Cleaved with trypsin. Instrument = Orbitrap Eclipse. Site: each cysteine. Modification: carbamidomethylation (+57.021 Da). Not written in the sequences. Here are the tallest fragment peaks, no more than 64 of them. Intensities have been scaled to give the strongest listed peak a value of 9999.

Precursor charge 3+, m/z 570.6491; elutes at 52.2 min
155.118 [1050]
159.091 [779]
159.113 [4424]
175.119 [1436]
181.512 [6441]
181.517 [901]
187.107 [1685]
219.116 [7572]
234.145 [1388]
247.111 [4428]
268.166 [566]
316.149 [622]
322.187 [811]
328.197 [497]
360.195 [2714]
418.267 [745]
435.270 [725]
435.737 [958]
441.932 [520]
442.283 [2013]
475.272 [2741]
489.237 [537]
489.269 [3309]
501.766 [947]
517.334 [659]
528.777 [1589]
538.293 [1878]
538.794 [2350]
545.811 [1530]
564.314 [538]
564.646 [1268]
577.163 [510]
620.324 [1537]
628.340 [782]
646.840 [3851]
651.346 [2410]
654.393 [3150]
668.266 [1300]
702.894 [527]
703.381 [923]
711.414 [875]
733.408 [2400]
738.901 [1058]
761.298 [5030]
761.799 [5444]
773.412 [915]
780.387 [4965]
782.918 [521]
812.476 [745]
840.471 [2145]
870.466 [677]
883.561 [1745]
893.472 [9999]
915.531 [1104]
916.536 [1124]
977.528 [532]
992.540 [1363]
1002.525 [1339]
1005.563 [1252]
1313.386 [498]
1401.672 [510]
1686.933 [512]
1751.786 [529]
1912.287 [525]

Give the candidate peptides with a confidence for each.
RLAALEWHISDLASK [very strong, 99%]

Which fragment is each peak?
159.091 imm W | 234.145 y2 | 316.149 ISD internal | 418.267 y4 | 435.737 y8^2+ | 489.269 b8^2+ | 528.777 y9^2+ | 545.811 b9^2+ | 564.646 precursor-H2O^3+ | 620.324 y6 | 646.840 b11^2+ | 654.393 b6 | 703.381 b12^2+ | 733.408 y7 | 738.901 b13^2+ | 773.412 b14-H2O^2+ | 812.476 a7 | 840.471 b7 | 870.466 y8 | 977.528 b8

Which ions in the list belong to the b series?
b6, b7, b8, b9, b11, b12 and b13.

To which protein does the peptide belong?
Uncharacterized protein (CHLRE_12g503450v5, A8IJK6), residues 338 to 352.